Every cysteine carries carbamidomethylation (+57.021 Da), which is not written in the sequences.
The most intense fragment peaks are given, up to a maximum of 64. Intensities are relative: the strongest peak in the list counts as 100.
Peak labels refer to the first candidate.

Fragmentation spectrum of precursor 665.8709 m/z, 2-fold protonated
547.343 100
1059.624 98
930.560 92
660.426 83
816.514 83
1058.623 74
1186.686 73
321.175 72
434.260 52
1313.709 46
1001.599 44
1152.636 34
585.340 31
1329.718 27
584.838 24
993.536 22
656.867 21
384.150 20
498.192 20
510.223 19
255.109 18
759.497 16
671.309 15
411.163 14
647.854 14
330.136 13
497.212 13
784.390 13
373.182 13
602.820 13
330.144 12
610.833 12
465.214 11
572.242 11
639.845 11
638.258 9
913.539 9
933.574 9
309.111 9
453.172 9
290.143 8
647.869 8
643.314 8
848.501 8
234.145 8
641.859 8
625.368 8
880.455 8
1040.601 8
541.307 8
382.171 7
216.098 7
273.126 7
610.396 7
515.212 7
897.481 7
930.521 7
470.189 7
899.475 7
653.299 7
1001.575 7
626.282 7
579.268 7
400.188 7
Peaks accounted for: 234.145 = y2, 321.175 = y3, 434.260 = y4, 547.343 = y5, 660.426 = y6, 759.497 = y7, 816.514 = y8, 930.560 = y9, 1001.599 = y10, 1058.623 = y11, 1186.686 = y12, 330.144 = b4, 515.212 = b6, 572.242 = b7, 671.309 = b8, 784.390 = b9, 897.481 = b10, 913.539 = y9-NH3, 1040.601 = y11-H2O, 584.838 = y12-H2O^2+, 585.340 = y12-NH3^2+, 255.109 = b3-H2O, 384.150 = b5-NH3, 497.212 = b6-H2O, 498.192 = b6-NH3, 653.299 = b8-H2O, 880.455 = b10-NH3, 993.536 = b11-NH3, 643.314 = a8, 656.867 = p-H2O^2+, 216.098 = SQ internal, 1059.624 = y11 iso1
Putative IDs:
1. GSQGANGVILLSSK | 99%
Mods: none; Formula: C56H99N17O20; Specificity: one end was not made by the enzyme; Order not shown by the fragments: G1-S2, S13-K14

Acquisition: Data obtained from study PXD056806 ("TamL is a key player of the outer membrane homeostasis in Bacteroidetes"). Sample: Flavobacterium johnsoniae. Recorded for this sample: medium: CYE medium. The sample was digested using trypsin. The peptides were measured on timsTOF Pro.